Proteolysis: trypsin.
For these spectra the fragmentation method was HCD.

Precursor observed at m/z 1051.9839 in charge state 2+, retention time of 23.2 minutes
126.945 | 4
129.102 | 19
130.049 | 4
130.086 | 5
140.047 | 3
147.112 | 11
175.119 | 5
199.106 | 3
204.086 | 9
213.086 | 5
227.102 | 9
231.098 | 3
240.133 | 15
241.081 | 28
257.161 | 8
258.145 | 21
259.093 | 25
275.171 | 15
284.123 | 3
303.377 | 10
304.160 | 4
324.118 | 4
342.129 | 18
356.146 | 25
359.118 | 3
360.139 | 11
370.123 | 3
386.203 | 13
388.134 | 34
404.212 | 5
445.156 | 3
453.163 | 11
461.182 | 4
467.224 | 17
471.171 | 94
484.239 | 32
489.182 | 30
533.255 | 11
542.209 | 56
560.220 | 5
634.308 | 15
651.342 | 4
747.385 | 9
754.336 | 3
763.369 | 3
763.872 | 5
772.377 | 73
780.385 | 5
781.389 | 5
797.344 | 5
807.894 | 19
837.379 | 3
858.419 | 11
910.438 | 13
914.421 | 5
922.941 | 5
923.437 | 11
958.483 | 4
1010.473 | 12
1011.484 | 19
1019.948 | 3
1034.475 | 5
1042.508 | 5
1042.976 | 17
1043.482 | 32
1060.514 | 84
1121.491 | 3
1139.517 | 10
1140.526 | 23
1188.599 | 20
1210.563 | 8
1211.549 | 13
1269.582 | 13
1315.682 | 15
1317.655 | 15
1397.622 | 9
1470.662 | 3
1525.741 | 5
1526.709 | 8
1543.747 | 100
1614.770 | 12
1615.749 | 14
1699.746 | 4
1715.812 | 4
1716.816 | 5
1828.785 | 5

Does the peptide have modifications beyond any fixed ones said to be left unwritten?
Yes - acetylation on the N-terminus.

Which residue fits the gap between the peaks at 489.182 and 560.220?
The match is alanine (A): gap 71.038, residue mass 71.037.

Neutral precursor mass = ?
The calculation (m/z − 1.00728) × 2 returns 2101.953 Da.

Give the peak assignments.
mz,ion
129.102,y1-H2O
130.049,b1
130.086,y1-NH3
147.112,y1
199.106,PE-CO internal
227.102,PE internal
231.098,a2
241.081,b2-H2O
257.161,y2-H2O
258.145,y2-NH3
259.093,b2
275.171,y2
356.146,PEE internal
360.139,a3
370.123,b3-H2O
386.203,y3-H2O
388.134,b3
404.212,y3
471.171,b4-H2O
484.239,PEEK internal
489.182,b4
533.255,y4
542.209,b5-H2O
560.220,b5
634.308,y5
747.385,y6
763.369,y13-H2O++
763.872,y13-H2O++ iso1
772.377,y13++
807.894,y14++
858.419,y15++
914.421,y16-NH3++
922.941,y16++
1042.508,y9-H2O
1042.976,precursor-H2O++
1043.482,precursor-H2O++ iso1
1060.514,y9
1188.599,y10
1317.655,y11
1525.741,y13-H2O
1526.709,y13-NH3
1543.747,y13
1614.770,y14
1699.746,b15
1715.812,y15
1716.816,y15 iso1
1828.785,b16

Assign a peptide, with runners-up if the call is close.
[Acetyl]-SEETAPEEKPSELTEEQK - 99%

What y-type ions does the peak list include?
y1, y2, y3, y4, y5, y6, y9, y10, y11, y13, y14, y15 and y16.